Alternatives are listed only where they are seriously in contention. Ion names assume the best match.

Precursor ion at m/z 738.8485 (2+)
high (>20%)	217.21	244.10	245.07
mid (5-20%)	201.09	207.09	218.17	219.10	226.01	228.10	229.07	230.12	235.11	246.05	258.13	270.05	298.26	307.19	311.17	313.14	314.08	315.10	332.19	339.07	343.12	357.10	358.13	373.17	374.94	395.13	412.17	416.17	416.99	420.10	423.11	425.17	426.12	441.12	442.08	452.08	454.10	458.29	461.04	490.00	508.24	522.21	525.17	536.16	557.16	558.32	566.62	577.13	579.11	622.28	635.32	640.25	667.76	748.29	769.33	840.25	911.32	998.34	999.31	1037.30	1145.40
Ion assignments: y2 at 307.19 | y3 at 420.10 | y5 at 640.25 | y6 at 769.33 | y7 at 840.25 | y8 at 911.32 | y9 at 998.34 | y10 at 1145.40 | b2 at 245.07 | b3 at 332.19 | y5-H2O at 622.28 | b3-H2O at 314.08 | b4-H2O at 461.04 | a2 at 217.21 | y9 M+1 at 999.31
ID: MISFSAAEGYIC[Carbamidomethyl]K
ID confidence: confident
Lower-ranked matches: nothing close
Mods: carbamidomethylation on C12; Chemical formula: C65H101N15O20S2; Precursor mass error: +2.4 ppm; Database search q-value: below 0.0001; Protein's organism: Bacillus subtilis

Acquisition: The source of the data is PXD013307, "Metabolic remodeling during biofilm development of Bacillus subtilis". Sample from Bacillus subtilis subsp. subtilis NCIB 3610 = ATCC 6051 = DSM 10. The sample: strain: NCIB 3610; material: pellicle biofilm cells; time: 28 h. The proteins had been digested by trypsin. Fragmentation type: HCD. Fragment tolerance: 0.5 m/z.